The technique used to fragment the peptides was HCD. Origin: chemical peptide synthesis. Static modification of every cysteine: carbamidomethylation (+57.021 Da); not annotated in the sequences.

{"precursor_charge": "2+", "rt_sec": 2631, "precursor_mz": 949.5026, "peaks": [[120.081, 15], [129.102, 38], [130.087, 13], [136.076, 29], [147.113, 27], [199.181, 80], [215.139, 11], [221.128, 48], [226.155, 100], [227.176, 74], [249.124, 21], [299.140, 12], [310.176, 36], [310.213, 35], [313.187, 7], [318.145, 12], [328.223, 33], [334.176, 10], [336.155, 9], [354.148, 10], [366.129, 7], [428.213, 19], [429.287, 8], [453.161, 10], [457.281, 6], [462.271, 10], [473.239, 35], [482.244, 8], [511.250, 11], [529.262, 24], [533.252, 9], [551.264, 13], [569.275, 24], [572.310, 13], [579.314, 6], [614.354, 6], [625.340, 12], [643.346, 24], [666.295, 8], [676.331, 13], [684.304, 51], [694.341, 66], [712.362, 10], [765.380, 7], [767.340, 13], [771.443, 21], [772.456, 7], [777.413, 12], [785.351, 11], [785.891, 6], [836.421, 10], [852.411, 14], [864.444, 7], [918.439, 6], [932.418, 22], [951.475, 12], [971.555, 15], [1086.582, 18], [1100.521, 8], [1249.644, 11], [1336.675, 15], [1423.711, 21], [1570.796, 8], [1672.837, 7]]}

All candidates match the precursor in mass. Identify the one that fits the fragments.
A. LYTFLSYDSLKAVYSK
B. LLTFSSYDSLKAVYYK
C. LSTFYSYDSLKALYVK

Option: B; peptide: LLTFSSYDSLKAVYYK. Matched ions (b and y): 1 for A, 17 for B and 1 for C.

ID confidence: near certain, 99%
Peak assignments: F immonium at 120.081, y1-18 at 129.102, y1-17 at 130.087, Y immonium at 136.076, y1 at 147.113, a2 at 199.181, int(LT) at 215.139, int(TF-28) at 221.128, b2 at 227.176, int(TF) at 249.124, y2 at 310.176, b3-18 at 310.213, int(TFS-18) at 318.145, b3 at 328.223, int(AVY) at 334.176, int(TFS) at 336.155, int(SYD) at 366.129, int(SSYD) at 453.161, b4-18 at 457.281, int(KAVY) at 462.271, y3 at 473.239, y4 at 572.310, y5 at 643.346, y12^2 at 712.362, y6 at 771.443, y13^2 at 785.891, y14^2 at 836.421, y8 at 971.555, y9 at 1086.582, y10 at 1249.644, y11 at 1336.675, y12 at 1423.711, y13 at 1570.796